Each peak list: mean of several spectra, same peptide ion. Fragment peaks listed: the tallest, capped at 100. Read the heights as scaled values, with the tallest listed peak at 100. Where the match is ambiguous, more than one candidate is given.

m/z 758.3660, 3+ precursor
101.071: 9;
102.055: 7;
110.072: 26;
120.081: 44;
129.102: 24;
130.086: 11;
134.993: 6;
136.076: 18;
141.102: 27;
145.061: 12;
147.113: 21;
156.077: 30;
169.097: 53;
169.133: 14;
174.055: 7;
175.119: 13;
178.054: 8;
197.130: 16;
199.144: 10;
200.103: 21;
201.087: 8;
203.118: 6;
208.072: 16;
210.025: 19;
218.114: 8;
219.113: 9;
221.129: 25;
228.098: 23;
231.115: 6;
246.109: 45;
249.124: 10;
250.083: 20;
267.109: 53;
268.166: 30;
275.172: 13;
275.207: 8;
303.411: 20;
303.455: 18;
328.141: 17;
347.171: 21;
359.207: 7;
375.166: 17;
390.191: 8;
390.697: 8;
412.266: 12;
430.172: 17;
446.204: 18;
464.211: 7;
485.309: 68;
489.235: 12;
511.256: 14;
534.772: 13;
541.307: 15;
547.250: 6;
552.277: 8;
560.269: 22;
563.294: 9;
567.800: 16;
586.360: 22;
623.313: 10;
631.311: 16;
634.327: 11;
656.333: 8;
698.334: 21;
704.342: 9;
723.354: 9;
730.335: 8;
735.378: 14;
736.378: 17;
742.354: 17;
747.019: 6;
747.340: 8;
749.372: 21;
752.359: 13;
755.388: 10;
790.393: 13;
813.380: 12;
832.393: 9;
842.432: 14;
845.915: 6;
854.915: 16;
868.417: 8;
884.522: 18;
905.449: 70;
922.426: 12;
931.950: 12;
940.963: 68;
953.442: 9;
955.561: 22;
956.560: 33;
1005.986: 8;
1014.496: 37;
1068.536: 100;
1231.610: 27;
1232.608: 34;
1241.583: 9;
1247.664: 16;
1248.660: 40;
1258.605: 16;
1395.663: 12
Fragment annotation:
* 147.113 = y1 +K
* 275.207 = y2 +K
* 412.266 = y3 +H
* 541.307 = y4 +E
* 656.333 = y5 +D
* 842.432 = y7 +SV
* 1068.536 = y9 +PE
* 534.772 = y9++
* 1258.605 = y10 +W(+3.99)
* 1395.663 = y11 +H
* 698.334 = y11++
* 790.393 = y13++ +AI
* 854.915 = y14++ +E
* 905.449 = y15++ +T
* 940.963 = y16++ +A
* 1014.496 = y17++ +F
* 145.061 = b2 +SG
* 246.109 = b3 +T
* 464.211 = b5 +FA
* 129.102 = y1-H2O
* 130.086 = y1-NH3
* 1241.583 = y10-NH3
* 845.915 = y14-H2O++
* 931.950 = y16-H2O++
* 1005.986 = y17-NH3++
* 228.098 = b3-H2O
* 375.166 = b4-H2O
* 446.204 = b5-H2O
* 547.250 = b6-H2O
* 747.340 = b8-H2O
* 922.426 = b17-H2O++
* 218.114 = a3
* 752.359 = parent-H2O+++
* 102.055 = immonium E
* 110.072 = immonium H
* 120.081 = immonium F
Call: SGTFATEAIHW(+3.99)PESVDEHKK
ID confidence: near certain
Chemical formula: C100H149N27O34 | Intensity explained: 41% | Bond coverage: 15 of 19

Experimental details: Sample from Escherichia coli. Note that fragmentation was by HCD.